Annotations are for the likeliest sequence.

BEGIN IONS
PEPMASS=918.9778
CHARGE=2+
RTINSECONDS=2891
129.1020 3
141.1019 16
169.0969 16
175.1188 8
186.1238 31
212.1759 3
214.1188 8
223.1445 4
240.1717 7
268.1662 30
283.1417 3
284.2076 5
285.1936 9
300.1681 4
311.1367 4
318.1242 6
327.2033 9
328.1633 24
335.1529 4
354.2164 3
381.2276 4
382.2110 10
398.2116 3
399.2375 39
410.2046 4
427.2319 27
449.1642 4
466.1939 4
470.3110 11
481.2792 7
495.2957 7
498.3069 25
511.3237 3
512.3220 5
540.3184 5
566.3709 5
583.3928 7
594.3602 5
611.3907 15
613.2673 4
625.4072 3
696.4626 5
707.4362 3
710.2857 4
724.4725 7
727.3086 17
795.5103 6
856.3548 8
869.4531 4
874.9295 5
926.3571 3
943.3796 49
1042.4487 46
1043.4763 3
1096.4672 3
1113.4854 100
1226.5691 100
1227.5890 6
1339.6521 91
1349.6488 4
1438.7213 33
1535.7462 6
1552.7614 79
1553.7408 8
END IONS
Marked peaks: y1 +R (175.1188), y2 +C(cam) (335.1529), y3 +M (466.1939), y4 +F (613.2673), y5 +N (727.3086), y6 +E (856.3548), y7 +S (943.3796), y8 +V (1042.4487), y9 +A (1113.4854), y10 +L (1226.5691), y11 +L (1339.6521), y12 +V (1438.7213), y13 +N (1552.7614), y14++ +K(cam) (869.4531), b2 +VK(cam) (285.1936), b3 +N (399.2375), b4 +V (498.3069), b5 +L (611.3907), b6 +L (724.4725), b7 +A (795.5103), y2-NH3 (318.1242), y3-NH3 (449.1642), y5-NH3 (710.2857), y7-NH3 (926.3571), y9-NH3 (1096.4672), y13-NH3 (1535.7462), b2-NH3 (268.1662), b3-H2O (381.2276), b3-NH3 (382.2110), b4-NH3 (481.2792), b5-NH3 (594.3602), b6-NH3 (707.4362), a4 (470.3110), a5 (583.3928), NV-CO internal (186.1238), NV internal (214.1188), K(cam)N internal (300.1681), NVL internal (327.2033), K(cam)NVL internal (512.3220)
Likeliest peptide: VK(cam)NVLLAVSENFMC(cam)R
How sure: 0.70
Close rivals: something else [0.30]

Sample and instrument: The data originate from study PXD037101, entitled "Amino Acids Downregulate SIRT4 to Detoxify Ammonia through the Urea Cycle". Origin (species): Mus musculus. Experimental condition: material: liver; extract: carbamyl-lysine peptide immunoenrichment. Enzymatic digestion was performed using trypsin. MS2 spectra: HCD, acquired on Orbitrap Fusion Lumos.